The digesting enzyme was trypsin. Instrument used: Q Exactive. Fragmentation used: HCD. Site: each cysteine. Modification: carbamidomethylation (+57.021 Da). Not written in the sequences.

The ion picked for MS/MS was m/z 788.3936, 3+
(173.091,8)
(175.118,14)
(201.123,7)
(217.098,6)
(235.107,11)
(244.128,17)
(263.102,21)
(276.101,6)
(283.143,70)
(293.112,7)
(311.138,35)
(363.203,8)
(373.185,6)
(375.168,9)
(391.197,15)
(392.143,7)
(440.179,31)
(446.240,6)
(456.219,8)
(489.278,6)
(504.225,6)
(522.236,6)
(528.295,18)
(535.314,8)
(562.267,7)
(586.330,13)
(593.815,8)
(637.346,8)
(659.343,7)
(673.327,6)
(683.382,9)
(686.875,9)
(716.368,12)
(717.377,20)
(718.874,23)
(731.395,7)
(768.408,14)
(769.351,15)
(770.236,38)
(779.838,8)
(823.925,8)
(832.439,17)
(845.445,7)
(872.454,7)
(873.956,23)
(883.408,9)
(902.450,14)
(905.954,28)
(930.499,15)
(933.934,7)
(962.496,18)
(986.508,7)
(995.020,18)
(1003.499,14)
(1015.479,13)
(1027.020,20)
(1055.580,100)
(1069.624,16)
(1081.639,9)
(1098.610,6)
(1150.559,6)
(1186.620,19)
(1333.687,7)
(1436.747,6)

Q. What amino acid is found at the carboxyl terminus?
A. Lysine, symbol K.

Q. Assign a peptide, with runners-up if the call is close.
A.
#1 FYEIM[+15.9949]QVYGM[+15.9949]PLKDVIQEK, 99%

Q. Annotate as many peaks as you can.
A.
283.143 a_2
311.138 b_2
440.179 b_3
905.954 y_15 2+
718.874 y_12 2+
873.956 y_15-CH4SO 2+
1027.020 y_17 2+
995.020 y_17-CH4SO 2+
962.496 y_16 2+
832.439 y_14 2+
1069.624 y_9
930.499 y_16-CH4SO 2+
768.408 y_13 2+
375.168 M[+15.9949]QV internal
686.875 y_12-CH4SO 2+
637.346 y_11 2+
535.314 y_9 2+
823.925 y_14-NH3 2+
731.395 y_6
1436.747 y_12
Likely co-fragmented peptide: TAAFMPLQEVSINR/2 at m/z 788.91, with b_2 173.091, y_1 175.118, b_3 244.128, b_4 391.197, y_4 489.278, b_5 522.236, y_7 845.445, y_9 1055.580, y_10 1186.620, y_11 1333.687